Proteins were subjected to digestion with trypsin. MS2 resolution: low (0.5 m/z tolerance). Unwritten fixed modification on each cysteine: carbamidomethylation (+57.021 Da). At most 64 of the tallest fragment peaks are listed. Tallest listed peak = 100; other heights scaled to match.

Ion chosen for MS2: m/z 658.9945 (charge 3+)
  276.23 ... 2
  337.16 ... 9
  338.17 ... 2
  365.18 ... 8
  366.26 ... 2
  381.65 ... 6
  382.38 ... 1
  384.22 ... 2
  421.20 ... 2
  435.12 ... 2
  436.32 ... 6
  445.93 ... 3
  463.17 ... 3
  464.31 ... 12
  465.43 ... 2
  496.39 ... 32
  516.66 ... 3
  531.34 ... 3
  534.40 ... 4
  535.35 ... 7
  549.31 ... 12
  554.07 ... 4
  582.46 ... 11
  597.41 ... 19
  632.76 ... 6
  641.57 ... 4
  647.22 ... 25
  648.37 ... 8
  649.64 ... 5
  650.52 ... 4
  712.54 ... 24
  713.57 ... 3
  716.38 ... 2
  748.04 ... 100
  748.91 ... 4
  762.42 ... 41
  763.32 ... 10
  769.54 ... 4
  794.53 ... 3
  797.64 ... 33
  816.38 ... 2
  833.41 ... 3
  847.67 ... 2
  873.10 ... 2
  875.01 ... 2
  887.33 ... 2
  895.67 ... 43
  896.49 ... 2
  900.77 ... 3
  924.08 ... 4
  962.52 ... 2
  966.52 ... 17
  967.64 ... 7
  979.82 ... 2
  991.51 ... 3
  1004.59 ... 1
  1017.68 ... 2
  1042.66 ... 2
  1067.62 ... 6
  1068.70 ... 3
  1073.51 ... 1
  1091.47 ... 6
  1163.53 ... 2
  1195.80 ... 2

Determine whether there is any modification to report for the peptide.
Negative.

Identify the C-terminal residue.
Arginine, i.e. R.

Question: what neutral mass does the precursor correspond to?
1973.962 Da, the result of (m/z minus 1.00728) times 3.

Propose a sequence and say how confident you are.
QGPVVAIFGDTKPCSNER
Confidence: 99%

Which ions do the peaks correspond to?
762.42 y6, 381.65 y6++, 991.51 y8, 496.39 y8++, 1163.53 y10, 582.46 y10++, 712.54 y12++, 748.04 y13++, 797.64 y14++, 895.67 y16++, 597.41 y16+++, 924.08 y17++, 365.18 b4-NH3, 463.17 b5-H2O, 464.31 b5-NH3, 535.35 b6-NH3, 794.53 b8-H2O, 966.52 b10-H2O, 1067.62 b11-H2O, 366.26 b4-NH3 iso1, 465.43 b5-NH3 iso1, 763.32 y6 iso1, 967.64 b10-H2O iso1, 1068.70 b11-H2O iso1

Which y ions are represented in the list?
y6, y8, y10, y12, y13, y14, y16 and y17.